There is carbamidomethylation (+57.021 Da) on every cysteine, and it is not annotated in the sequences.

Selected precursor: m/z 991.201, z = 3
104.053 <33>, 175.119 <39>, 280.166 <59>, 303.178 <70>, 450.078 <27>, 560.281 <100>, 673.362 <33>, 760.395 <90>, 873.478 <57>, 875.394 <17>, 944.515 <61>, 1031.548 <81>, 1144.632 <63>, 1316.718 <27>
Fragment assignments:
560.281: y5
760.395: y7
1031.548: y10
303.178: y2
1144.632: y11
944.515: y9
873.478: y8
175.119: y1
104.053: Imm-M
673.362: y6
1316.718: y13
875.394: b9
Best candidate: SSMSPTANVLLSPLSVATALSALSLGAEQR [highly likely, 90%]
Mods: none; Formula: C127H219N35O44S; Calculated monoisotopic mass: 2970.5696 Da; Intensity explained: 89%; Backbone bonds with an ion: 11 of 29; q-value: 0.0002; Order taken from the database: S1-V9, L10-A17, T18-A19, G26-E28

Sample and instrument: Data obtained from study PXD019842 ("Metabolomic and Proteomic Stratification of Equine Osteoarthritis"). The sample analysed here came from Equus caballus. Conditions of this sample: material: synovial fluid; extract: native (no depletion). Enzyme: trypsin. MS/MS acquired on Q Exactive.